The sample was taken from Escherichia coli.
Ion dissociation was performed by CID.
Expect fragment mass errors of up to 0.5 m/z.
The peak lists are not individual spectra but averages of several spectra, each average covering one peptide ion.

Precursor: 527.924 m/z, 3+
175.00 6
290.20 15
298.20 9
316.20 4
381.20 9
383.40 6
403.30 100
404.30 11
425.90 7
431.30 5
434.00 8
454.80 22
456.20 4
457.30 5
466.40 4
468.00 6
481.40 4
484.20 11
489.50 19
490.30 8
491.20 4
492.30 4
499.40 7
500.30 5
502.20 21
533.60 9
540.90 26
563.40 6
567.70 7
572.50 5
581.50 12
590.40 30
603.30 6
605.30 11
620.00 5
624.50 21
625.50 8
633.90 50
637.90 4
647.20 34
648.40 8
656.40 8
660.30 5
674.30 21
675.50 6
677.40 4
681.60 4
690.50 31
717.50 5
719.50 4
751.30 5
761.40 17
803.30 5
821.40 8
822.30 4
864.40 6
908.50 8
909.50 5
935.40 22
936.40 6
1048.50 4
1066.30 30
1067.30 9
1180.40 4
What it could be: {"DSLGETAFNMLLDR": 0.99}
Mods: none | Elemental formula: C67H108N18O24S | Calculated monoisotopic mass: 1580.7505 Da | Share of listed intensity explained: 71%
What each peak is: 290.20 y2 | 298.20 b3-18 | 316.20 b3 | 381.20 y6(2+) | 403.30 y3 | 404.30 y3+i | 454.80 y7(2+) | 484.20 b5-18 | 502.20 b5 | 533.60 b10(2+) | 540.90 y9(2+) | 581.50 b11-18(2+) | 590.40 b11(2+) | 603.30 b6 | 605.30 y10(2+) | 633.90 y11(2+) | 637.90 b12-18(2+) | 647.20 b12(2+) or y5 | 674.30 b7 | 690.50 y12(2+) | 761.40 y6 | 821.40 b8 | 822.30 b8+i | 908.50 y7 | 909.50 y7+i | 935.40 b9 | 936.40 b9+i | 1048.50 b10-18 | 1066.30 b10 | 1067.30 b10+i